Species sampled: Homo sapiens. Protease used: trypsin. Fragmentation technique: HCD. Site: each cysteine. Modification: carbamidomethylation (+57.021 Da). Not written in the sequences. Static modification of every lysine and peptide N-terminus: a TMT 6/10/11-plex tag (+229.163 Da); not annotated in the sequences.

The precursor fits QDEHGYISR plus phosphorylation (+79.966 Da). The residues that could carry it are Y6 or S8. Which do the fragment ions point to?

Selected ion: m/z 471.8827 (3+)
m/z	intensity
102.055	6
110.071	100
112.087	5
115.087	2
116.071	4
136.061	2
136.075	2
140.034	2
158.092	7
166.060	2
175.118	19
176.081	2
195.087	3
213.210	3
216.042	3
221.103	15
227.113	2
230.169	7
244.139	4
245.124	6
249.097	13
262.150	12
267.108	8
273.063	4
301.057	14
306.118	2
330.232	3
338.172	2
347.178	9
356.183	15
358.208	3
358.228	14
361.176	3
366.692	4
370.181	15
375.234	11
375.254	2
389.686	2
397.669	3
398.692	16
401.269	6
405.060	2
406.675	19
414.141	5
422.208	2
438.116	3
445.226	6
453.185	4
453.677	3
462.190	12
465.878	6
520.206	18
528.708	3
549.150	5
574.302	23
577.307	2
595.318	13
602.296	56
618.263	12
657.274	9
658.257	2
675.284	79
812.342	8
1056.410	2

Y6 fits y_2 at 262.150 and y_3 at 375.234; the alternative, S8, fails to. The answer is Y6, corresponding to QDEHGY[Phospho]ISR.

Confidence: high, 99%
Matched peaks: Imm-H 110.071 | y_5 675.284 | b_3 602.296 | a_3 574.302 | y_1 175.118 | y_6++ 406.675 | b_6++ 520.206 | b_5++ 398.692 | b_4++ 370.181 | b_1 358.228 | internal-GY[Phospho] 301.057 | internal-EH-H2O 249.097 | y_2 262.150 | y_4 618.263 | y_7-H2O++ 462.190 | y_3 375.234 | y_5-H2O 657.274 | internal-EH 267.108 | y_6 812.342 | y_1-NH3 158.092 | whole tag 230.169 | Imm-E 102.055 | y_2-NH3 245.124 | precursor-H2O+++ 465.878 | Imm-R-NH3 112.087 | internal-GY[Phospho]I 414.141 | internal-GY[Phospho]-CO 273.063 | y_2-H2O 244.139 | internal-HG 195.087 | b_4-H2O++ 361.176 | Imm-Y(ph) 216.042 | a_1 330.232 | y_3-NH3 358.208 | y_8++ 528.708 | y_6-H2O++ 397.669 | internal-HGY[Phospho] 438.116 | b_5-H2O++ 389.686 | y_5-NH3 658.257 | Imm-Y 136.075 | y_8 1056.410